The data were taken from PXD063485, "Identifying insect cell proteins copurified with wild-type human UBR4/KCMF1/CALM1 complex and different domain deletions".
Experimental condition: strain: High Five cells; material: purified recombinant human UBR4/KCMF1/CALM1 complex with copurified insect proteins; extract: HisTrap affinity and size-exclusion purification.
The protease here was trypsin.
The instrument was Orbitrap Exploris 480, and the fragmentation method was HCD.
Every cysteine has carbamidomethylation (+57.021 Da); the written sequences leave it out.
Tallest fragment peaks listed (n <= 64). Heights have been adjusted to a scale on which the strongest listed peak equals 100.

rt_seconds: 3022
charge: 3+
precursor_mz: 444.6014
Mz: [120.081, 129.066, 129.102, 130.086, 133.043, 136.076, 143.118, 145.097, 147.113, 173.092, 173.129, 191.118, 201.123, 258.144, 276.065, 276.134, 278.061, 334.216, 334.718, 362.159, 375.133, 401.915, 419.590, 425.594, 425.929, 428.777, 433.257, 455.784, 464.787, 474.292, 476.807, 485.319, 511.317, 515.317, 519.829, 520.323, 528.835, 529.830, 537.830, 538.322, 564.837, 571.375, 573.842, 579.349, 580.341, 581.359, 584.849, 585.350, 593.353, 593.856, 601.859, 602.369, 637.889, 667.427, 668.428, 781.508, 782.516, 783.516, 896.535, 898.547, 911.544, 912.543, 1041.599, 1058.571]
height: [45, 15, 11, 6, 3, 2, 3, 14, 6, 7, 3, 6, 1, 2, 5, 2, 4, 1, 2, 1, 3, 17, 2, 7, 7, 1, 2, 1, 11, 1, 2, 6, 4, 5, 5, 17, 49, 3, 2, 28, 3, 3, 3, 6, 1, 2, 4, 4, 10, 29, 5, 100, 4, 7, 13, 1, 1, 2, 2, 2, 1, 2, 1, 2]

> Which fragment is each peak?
{"147.113": "y1 +K", "428.777": "y7^2+", "485.319": "y8^2+ +I", "528.835": "y9^2+ +S", "602.369": "y10^2+ +F", "401.915": "y10^3+", "637.889": "y11^2+ +A", "425.594": "y11^3+", "129.066": "b2 +GA", "276.134": "b3 +F", "129.102": "y1-H2O", "130.086": "y1-NH3", "258.144": "y2-NH3", "476.807": "y8-NH3^2+", "519.829": "y9-H2O^2+", "520.323": "y9-NH3^2+", "593.856": "y10-NH3^2+", "173.129": "internal-SI-CO", "201.123": "internal-SI", "120.081": "immonium F", "425.929": "y11^3+ 13C"}

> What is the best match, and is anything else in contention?
GAFSIVRRAVQK
Certainty: 99%
Close rivals: none close